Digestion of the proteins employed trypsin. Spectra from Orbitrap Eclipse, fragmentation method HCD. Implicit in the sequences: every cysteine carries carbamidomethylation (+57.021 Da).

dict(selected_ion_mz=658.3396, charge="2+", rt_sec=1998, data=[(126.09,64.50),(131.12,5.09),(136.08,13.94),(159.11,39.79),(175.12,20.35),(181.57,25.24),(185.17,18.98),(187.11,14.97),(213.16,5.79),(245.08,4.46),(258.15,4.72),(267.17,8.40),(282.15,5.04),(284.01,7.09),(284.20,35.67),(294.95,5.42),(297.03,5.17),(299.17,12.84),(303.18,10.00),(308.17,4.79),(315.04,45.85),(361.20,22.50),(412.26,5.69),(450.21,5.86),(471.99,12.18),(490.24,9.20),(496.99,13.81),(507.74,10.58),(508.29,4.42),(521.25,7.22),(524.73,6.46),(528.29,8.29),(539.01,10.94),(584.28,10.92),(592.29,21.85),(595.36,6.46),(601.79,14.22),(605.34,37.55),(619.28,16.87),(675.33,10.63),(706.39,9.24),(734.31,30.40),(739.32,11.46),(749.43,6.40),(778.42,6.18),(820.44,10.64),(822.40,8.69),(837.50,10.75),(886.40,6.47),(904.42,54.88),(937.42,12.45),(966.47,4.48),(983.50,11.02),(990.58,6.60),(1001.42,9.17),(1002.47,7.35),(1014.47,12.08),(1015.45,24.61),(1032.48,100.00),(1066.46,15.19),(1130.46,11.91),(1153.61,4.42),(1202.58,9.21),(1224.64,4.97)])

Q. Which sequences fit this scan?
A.
1. LK[+42.0106]QK[+42.0106]DEEWR - probable, 90%

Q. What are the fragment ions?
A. 175.12 is y1, 361.20 is y2, 490.24 is y3, 619.28 is y4, 734.31 is y5, 904.42 is y6, 1032.48 is y7, 1202.58 is y8, 601.79 is y8 2+, 284.20 is b2, 412.26 is b3, 1014.47 is y7-H2O, 1015.45 is y7-NH3, 507.74 is y7-H2O 2+, 267.17 is b2-NH3, 126.09 is immonium K(ac)-NH3